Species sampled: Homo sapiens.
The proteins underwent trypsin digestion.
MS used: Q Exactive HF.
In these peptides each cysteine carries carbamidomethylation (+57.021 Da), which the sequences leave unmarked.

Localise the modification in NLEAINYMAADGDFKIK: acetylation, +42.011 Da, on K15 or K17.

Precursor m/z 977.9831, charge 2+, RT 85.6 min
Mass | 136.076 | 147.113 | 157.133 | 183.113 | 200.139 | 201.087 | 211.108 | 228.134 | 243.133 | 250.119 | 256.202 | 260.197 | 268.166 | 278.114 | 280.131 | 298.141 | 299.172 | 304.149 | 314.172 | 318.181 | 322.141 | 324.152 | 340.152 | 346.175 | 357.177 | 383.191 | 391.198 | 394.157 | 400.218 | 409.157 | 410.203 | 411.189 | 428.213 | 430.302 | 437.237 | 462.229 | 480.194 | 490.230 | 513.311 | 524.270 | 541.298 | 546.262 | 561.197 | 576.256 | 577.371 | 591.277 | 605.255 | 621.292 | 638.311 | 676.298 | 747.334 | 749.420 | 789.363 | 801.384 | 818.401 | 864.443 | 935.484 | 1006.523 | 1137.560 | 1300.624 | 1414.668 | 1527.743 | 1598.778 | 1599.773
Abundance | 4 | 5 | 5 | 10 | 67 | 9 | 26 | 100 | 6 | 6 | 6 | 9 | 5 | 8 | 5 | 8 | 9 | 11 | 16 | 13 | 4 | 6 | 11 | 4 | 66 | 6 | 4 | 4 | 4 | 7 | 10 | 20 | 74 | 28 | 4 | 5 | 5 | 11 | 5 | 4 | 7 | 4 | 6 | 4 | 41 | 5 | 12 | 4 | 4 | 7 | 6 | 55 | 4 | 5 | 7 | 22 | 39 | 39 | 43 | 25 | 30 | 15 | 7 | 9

Fits K15, not K17: y1 at 147.113 and y2 at 260.197. With the modification at K15, the peptide reads NLEAINYMAADGDFK(+42.01)IK.

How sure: 0.99
Annotation: Imm-Y at 136.076, y1 at 147.113, a2 at 200.139, internal EA at 201.087, b2-NH3 at 211.108, b2 at 228.134, internal LE at 243.133, internal NY-CO at 250.119, y2 at 260.197, internal NY at 278.114, internal AIN at 299.172, internal LEA at 314.172, internal FK(+42.01) at 318.181, b3-NH3 at 340.152, b3 at 357.177, internal INY at 391.198, a4 at 400.218, internal NYM at 409.157, b4-H2O at 410.203, b4-NH3 at 411.189, b4 at 428.213, y3 at 430.302, internal NYMA at 480.194, internal GDFK(+42.01) at 490.230, b5-NH3 at 524.270, b5 at 541.298, y4 at 577.371, b6-NH3 at 638.311, y6 at 749.420, b7-NH3 at 801.384, b7 at 818.401, y7 at 864.443, y8 at 935.484, y9 at 1006.523, y10 at 1137.560, y11 at 1300.624, y12 at 1414.668, y13 at 1527.743, y14 at 1598.778, y14 isotope at 1599.773